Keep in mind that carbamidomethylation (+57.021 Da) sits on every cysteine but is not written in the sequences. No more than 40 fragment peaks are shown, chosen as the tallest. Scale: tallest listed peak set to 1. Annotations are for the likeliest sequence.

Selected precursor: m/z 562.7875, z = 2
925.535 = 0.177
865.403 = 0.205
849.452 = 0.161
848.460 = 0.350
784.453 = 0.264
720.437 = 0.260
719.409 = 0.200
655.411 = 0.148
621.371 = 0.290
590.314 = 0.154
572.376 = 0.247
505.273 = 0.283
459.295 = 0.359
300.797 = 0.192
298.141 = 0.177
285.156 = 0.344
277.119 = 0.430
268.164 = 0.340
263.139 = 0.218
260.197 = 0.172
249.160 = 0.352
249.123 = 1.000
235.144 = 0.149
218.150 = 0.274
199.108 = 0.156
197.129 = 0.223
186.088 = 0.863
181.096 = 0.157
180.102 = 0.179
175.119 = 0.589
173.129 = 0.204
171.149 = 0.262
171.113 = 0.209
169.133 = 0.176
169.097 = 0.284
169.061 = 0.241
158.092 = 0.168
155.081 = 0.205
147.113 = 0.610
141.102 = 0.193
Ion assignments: a2 at 249.123; y1 at 147.113; b2 at 277.119; y4 at 459.295; y7 at 848.460; y7-CH4SO at 784.453; y5 at 572.376; y6 at 719.409; y2 at 260.197; y6-CH4SO at 655.411
Proposed peptides:
1) FEEM[Oxidation]IAQIK (prob. 0.99)
Modifications: oxidation on M4
Elemental formula: C50H81N11O16S
Calculated monoisotopic mass: 1123.5583 Da
Mass error: +1.9 ppm
Bonds covered: 6 of 8
Protein match: T-complex protein 1 subunit epsilon (Cct5, Q68FQ0)
Residues: 285-293
Order not shown by the fragments: F1-E2, A6-Q7

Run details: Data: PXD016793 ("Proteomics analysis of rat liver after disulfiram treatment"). The sample was obtained from Rattus norvegicus. Experimental condition: strain: Sprague-Dawley; material: liver; treatment: none (standard diet alone); dose: 0 mg/kg body weight; medium: standard diet; time: 12 weeks. The protease used was trypsin. Fragmentation was carried out by HCD, with Q Exactive as the instrument.